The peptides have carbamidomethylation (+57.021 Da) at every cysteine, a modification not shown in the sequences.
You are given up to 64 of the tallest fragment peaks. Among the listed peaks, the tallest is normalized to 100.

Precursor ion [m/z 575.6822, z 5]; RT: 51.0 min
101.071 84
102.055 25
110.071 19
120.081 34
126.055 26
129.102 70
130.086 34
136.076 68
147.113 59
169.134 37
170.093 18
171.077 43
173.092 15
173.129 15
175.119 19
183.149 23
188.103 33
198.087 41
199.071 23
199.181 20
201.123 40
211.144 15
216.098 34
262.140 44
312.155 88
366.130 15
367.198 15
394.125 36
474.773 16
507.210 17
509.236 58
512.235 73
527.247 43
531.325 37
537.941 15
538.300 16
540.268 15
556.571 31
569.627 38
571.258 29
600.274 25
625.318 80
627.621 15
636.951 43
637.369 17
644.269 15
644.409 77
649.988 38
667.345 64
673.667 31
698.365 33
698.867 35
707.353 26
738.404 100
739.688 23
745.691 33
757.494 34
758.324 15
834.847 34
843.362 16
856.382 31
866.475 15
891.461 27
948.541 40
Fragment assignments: 147.113 -> y1 +K, 262.140 -> y2 +D, 512.235 -> y4 +SY, 625.318 -> y5 +I, 738.404 -> y6 +L, 948.541 -> y8 +PL, 474.773 -> y8++, 649.988 -> y17+++, 673.667 -> y18+++ +A, 707.353 -> y19+++ +T, 745.691 -> y20+++ +D, 216.098 -> b2 +QS, 527.247 -> b5 +PVD, 843.362 -> b16++, 129.102 -> y1-H2O, 130.086 -> y1-NH3, 198.087 -> b2-H2O, 199.071 -> b2-NH3, 509.236 -> b5-H2O, 834.847 -> b16-NH3++, 101.071 -> a1, 188.103 -> a2, 173.092 -> internal-TA, 173.129 -> internal-IS-CO, 183.149 -> internal-PL-CO, 201.123 -> internal-IS, 211.144 -> internal-PL, 312.155 -> internal-PVD, 366.130 -> internal-SYD, 540.268 -> internal-PVDID, 110.071 -> Imm-H, 136.076 -> Imm-Y
Call: QSPVDIDTATAQHDPALQPLLISYDK and a calcium ion in place of two protons (+37.947 Da), position not fixed by the fragments
Reliability: very likely, 90%
Not ruled out: none
Neutral mass: 2873.375 Da

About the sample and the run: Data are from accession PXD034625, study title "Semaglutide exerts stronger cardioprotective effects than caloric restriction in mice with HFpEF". The sample was taken from Mus musculus. Experimental condition: material: blood plasma. Digestion of the proteins employed trypsin. Note that fragmentation was by HCD.